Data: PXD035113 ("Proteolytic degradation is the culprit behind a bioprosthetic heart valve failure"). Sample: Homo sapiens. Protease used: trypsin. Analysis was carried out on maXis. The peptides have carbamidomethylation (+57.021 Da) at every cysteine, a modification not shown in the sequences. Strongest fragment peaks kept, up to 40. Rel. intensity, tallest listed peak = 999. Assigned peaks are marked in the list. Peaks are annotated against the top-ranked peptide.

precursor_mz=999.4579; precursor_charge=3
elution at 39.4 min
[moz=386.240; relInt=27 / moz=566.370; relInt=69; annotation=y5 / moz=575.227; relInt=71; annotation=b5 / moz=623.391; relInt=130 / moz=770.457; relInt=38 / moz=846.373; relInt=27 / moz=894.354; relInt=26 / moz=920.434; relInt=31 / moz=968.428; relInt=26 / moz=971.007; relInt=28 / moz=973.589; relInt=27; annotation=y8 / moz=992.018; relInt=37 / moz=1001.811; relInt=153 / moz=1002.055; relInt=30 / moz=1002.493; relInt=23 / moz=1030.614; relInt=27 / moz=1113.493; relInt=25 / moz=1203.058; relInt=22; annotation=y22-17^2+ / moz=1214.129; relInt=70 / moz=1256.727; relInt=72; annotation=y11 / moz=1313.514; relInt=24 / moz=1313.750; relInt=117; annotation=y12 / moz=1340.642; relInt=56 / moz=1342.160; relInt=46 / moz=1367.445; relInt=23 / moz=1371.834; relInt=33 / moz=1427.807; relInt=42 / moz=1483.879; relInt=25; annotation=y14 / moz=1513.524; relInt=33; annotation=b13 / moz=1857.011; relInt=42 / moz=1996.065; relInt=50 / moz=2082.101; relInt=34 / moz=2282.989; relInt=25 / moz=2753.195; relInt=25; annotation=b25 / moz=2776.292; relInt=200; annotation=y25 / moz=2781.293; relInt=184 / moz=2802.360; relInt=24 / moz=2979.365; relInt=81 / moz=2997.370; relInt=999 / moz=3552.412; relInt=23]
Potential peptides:
1. YGPPCPSCPAPEFLGGPSVFLFPPKPK, carrying an iron(III) ion in place of three protons (+52.911 Da) at an undetermined site, 0.40
Precursor neutral mass: 2995.352 Da